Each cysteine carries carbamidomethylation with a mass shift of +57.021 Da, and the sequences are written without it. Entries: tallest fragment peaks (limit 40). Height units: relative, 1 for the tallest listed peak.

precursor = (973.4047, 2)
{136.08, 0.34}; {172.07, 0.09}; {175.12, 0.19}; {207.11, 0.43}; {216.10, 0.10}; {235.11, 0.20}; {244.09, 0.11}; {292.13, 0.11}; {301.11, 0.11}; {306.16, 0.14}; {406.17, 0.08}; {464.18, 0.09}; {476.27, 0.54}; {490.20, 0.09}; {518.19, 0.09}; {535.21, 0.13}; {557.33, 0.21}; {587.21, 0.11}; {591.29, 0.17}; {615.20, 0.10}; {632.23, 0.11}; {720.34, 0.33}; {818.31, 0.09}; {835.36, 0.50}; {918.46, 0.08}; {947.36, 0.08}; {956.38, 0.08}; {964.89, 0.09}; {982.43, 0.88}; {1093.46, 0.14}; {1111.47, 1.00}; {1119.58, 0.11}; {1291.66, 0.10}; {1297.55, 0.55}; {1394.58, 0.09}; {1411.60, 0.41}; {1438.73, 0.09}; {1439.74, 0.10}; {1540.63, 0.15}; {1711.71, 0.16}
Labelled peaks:
175.12 y1 +R
306.16 y2 +M
476.27 y4 +GL
591.29 y5 +D
720.34 y6 +E
835.36 y7 +D
982.43 y8 +F
1111.47 y9 +E
1297.55 y10 +W
1411.60 y11 +N
1540.63 y12 +E
1711.71 y14 +GN
235.11 b2 +AY
292.13 b3 +G
406.17 b4 +N
535.21 b5 +E
1093.46 y9-H2O
1394.58 y11-NH3
518.19 b5-NH3
632.23 b6-NH3
818.31 b7-NH3
947.36 b8-NH3
207.11 a2
964.89 precursor-NH3++
172.07 internal-GN
216.10 internal-NE-CO
244.09 internal-NE
301.11 internal-GNE
464.18 internal-YGNE
136.08 imm(Y)
Putative peptide: AYGNENWEFDEDGLMR - 0.99
Chemical formula: C84H116N22O30S
Monoisotopic mass: 1944.7948 Da
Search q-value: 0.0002
From protein: Nuclear transport factor 2 family protein (EHO51_14820, A0A3G8M7D7)

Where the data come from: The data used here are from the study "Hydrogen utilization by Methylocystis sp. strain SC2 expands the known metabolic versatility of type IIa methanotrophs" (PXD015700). The biological source of the sample is Methylocystis hydrogenophila. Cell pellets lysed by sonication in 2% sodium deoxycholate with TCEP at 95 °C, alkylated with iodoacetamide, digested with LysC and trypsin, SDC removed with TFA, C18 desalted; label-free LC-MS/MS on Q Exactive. Digestion enzyme: trypsin. The mass spectrometer used for acquisition was Q Exactive.